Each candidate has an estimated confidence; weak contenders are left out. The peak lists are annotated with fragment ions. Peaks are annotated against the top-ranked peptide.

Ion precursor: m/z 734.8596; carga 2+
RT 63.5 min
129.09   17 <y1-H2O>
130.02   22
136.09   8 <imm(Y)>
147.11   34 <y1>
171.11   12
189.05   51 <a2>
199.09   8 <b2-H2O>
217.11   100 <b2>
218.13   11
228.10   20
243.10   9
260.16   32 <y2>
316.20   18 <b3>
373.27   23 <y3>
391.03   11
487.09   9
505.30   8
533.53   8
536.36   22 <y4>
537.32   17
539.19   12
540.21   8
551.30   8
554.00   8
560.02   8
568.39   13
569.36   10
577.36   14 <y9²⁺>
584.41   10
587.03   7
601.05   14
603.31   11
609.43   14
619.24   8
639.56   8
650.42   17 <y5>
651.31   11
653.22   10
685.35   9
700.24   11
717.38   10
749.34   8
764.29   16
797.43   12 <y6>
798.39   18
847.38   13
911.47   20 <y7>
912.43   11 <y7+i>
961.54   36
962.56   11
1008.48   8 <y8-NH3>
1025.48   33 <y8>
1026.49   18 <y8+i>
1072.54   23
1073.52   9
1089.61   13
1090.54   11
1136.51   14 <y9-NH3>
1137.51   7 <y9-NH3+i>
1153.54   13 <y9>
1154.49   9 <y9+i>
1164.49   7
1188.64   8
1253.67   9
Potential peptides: {"SEVQNNM[Oxidation]NYLLK": 0.99}
Modifications: oxidation on M7; Formula: C62H101N17O22S; Precursor error: +1.3 ppm; Matched intensity: 50%; Bonds covered: 10 of 11; From protein: Serine aminopeptidase S33 domain-containing protein (A0A3Q7EMS3); Position in protein: 485-496; Taxon: Solanum lycopersicum; Measured neutral mass: 1467.705 Da; Stretches of unproven order: S1-E2

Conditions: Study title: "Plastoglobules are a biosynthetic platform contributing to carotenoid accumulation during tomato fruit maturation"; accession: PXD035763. Sample from Solanum lycopersicum. The sample: strain: Micro-Tom; material: fruit plastoglobules. Enzyme used for proteolysis: trypsin. Note that the instrument was Orbitrap Exploris 480. Expect fragment mass errors of up to 0.5 m/z.